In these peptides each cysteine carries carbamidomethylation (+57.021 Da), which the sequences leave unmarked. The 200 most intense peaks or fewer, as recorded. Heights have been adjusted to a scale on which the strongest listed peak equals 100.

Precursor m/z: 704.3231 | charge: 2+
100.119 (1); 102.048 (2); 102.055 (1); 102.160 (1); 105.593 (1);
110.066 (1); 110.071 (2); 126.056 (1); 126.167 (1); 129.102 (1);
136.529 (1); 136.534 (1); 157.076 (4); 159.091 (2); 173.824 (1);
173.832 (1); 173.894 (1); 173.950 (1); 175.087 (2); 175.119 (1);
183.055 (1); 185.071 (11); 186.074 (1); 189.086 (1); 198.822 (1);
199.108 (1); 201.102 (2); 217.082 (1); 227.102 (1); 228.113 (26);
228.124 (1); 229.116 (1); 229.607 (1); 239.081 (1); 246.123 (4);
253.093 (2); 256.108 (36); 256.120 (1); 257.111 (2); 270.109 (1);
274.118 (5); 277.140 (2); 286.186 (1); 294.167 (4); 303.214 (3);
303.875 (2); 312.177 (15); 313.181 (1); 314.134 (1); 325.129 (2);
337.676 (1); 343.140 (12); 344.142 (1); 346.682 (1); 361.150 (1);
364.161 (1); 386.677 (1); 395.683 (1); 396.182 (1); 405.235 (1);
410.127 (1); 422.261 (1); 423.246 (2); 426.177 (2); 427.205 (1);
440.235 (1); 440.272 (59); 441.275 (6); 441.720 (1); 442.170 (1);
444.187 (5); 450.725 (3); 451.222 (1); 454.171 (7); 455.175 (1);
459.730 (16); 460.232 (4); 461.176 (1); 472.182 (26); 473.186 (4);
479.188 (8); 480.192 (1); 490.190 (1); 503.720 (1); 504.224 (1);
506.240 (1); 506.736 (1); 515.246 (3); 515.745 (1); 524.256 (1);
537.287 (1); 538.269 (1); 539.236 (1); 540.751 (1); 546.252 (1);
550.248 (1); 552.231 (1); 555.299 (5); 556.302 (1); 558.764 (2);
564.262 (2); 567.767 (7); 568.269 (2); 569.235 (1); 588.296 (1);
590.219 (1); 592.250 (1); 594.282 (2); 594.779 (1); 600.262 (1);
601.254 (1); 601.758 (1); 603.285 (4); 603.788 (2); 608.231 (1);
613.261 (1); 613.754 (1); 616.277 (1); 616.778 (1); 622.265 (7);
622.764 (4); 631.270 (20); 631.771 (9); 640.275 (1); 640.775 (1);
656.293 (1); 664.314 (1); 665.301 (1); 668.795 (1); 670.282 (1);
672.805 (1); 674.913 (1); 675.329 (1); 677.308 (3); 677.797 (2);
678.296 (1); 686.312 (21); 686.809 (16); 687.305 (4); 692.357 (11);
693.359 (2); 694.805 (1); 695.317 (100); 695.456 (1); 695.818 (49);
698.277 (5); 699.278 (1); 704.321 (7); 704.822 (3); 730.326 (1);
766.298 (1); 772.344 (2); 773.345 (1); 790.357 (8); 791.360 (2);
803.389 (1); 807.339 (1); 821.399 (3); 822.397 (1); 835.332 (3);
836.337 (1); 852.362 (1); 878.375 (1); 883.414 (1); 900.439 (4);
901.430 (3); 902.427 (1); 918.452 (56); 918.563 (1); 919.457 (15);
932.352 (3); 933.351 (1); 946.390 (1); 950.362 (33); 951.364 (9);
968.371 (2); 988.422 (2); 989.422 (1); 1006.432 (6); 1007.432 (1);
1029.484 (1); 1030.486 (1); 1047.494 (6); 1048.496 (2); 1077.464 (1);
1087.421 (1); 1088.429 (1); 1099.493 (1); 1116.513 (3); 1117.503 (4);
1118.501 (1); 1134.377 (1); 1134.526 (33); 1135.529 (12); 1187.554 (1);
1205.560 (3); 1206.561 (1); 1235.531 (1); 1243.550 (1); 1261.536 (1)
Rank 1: W(+15.99)ASEPEHDHRK (0.90)
PTMs: oxidation on W1
Formula: C60H86N20O20
Precursor error: -0.8 ppm
Bonds covered: 10 of 10
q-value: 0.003
Neutral mass: 1406.632 Da
What each peak is: y2+ 303.214, y3+ 440.272, y4+ 555.299, y5+ 692.357, y5++ 346.682, y6+ 821.399, y7+ 918.452, y7++ 459.730, y8+ 1047.494, y8++ 524.256, y9+ 1134.526, y9++ 567.767, y10+ 1205.560, y10++ 603.285, b2+ 274.118, b3+ 361.150, b4+ 490.190, b8+ 968.371, b10+ 1261.536, b10++ 631.270, y1-H2O+ 129.102, y2-NH3+ 286.186, y3-H2O+ 422.261, y3-NH3+ 423.246, y4-H2O+ 537.287, y4-NH3+ 538.269, y5-NH3+ 675.329, y5-H2O++ 337.676, y6-H2O+ 803.389, y7-H2O+ 900.439, y7-NH3+ 901.430, y7-H2O++ 450.725, y8-H2O+ 1029.484, y8-H2O++ 515.246, y9-H2O+ 1116.513, y9-NH3+ 1117.503, y9-H2O++ 558.764, y10-H2O+ 1187.554, y10-H2O++ 594.282, b2-H2O+ 256.108, b3-H2O+ 343.140, b4-H2O+ 472.182, b5-H2O+ 569.235, b6-H2O+ 698.277, b7-H2O+ 835.332, b8-H2O+ 950.362, b9-H2O+ 1087.421, b10-H2O++ 622.265, a1+ 175.087, a2+ 246.123, parent-H2O++ 695.317, parent++ 704.321, int SE-CO 189.086, int EP-CO 199.108, int SE 217.082, int EP 227.102, int HD 253.093, int HR 294.167, int SEP 314.134, int PEH 364.161, int PEHD 479.188, int HDHR 546.252, int PEHDHR 772.344, Imm-E 102.055, Imm-H 110.071, Imm-W 159.091, b2-H2O+ isotope 257.111, b3-H2O+ isotope 344.142, y3+ isotope 441.275, y7++ isotope 460.232, b4-H2O+ isotope 473.186, int PEHD isotope 480.192, y8-H2O++ isotope 515.745, y4+ isotope 556.302, y9++ isotope 568.269, y10-H2O++ isotope 594.779, y10++ isotope 603.788, b10-H2O++ isotope 622.764, b10++ isotope 631.771, y5+ isotope 693.359, parent-H2O++ isotope 695.818, b6-H2O+ isotope 699.278, parent++ isotope 704.822, int PEHDHR isotope 773.345, y6+ isotope 822.397, b7-H2O+ isotope 836.337, y7-NH3+ isotope 902.427, y7+ isotope 919.457, b8-H2O+ isotope 951.364, y8-H2O+ isotope 1030.486, y8+ isotope 1048.496, b9-H2O+ isotope 1088.429, y9-NH3+ isotope 1118.501, y9+ isotope 1135.529, y10+ isotope 1206.561

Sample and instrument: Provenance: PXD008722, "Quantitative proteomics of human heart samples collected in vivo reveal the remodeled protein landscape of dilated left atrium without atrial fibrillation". This sample is of Homo sapiens origin. Sample details: material: right atrium biopsy; clinical group: mitral valve regurgitation; fraction: 9. The proteins were cleaved with trypsin. MS/MS on Q Exactive, fragmentation by HCD.